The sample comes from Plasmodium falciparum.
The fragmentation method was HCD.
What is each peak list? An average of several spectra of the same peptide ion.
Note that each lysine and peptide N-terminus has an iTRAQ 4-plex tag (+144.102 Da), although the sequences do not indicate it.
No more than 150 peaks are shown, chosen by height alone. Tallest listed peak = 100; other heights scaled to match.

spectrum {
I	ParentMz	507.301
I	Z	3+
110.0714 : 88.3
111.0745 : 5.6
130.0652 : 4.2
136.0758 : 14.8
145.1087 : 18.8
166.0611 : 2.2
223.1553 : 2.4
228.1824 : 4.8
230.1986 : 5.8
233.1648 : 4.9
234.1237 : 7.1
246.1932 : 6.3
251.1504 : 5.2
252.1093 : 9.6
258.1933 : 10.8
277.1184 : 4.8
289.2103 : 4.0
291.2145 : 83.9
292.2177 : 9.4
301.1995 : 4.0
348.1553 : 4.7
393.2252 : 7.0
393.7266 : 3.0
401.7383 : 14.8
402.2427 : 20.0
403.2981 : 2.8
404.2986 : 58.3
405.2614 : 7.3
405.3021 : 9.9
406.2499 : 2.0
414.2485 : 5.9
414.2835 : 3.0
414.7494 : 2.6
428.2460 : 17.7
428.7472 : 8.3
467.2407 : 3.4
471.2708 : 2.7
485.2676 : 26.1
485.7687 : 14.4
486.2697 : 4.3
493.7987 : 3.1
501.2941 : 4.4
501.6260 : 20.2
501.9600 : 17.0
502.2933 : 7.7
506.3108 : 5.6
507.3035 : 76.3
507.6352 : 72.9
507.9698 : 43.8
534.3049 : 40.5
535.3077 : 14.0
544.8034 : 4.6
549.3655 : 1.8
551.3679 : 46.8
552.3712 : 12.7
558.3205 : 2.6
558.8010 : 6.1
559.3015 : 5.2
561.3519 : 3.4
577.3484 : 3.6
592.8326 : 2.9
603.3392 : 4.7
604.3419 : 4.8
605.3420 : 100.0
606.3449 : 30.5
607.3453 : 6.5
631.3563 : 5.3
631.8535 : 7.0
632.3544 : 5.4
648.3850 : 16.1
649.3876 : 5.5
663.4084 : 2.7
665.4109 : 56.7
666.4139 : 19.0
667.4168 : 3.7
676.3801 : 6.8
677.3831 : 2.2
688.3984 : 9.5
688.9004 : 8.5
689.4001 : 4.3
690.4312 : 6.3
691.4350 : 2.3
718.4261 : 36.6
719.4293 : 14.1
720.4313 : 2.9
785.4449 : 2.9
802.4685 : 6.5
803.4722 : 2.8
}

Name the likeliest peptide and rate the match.
LFEALHNFIK (0.99)

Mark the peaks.
110.0714 immonium H, 111.0745 immonium H M+1, 145.1087 intact tag, 223.1553 int. LH-CO, 230.1986 a1, 251.1504 int. LH, 252.1093 int. HN, 258.1933 b1, 277.1184 int. FE, 291.2145 y1, 292.2177 y1 M+1, 348.1553 int. FEA, 393.2252 y5-NH3(2+), 393.7266 y5-NH3(2+) M+1, 401.7383 y5(2+), 404.2986 y2, 405.2614 b2, 405.3021 y2 M+1, 428.2460 b6(2+), 428.7472 b6(2+) M+1, 485.2676 b7(2+), 485.7687 b7(2+) M+1, 486.2697 b7(2+) M+2, 493.7987 y7(2+), 501.2941 p-H2O(3+), 501.6260 p-NH3(3+), 501.9600 p-NH3(3+) M+1, 502.2933 p-NH3(3+) M+2, 507.3035 p(3+), 507.6352 p(3+) M+1, 507.9698 p(3+) M+2, 534.3049 b3, 535.3077 b3 M+1, 551.3679 y3, 552.3712 y3 M+1, 558.3205 y8(2+), 558.8010 b8(2+), 559.3015 b8(2+) M+1, 577.3484 a4, 605.3420 b4, 606.3449 b4 M+1, 607.3453 b4 M+2, 631.8535 y9(2+), 632.3544 y9(2+) M+1, 648.3850 y4-NH3, 649.3876 y4-NH3 M+1, 665.4109 y4, 666.4139 y4 M+1, 667.4168 y4 M+2, 690.4312 a5, 691.4350 a5 M+1, 718.4261 b5, 719.4293 b5 M+1, 720.4313 b5 M+2, 785.4449 y5-NH3, 802.4685 y5, 803.4722 y5 M+1

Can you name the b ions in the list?
b1, b2, b3, b4, b5, b6, b7 and b8.

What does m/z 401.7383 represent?
m/z 401.7383: y5(2+), the last 5 residues (HNFIK), charge 2+.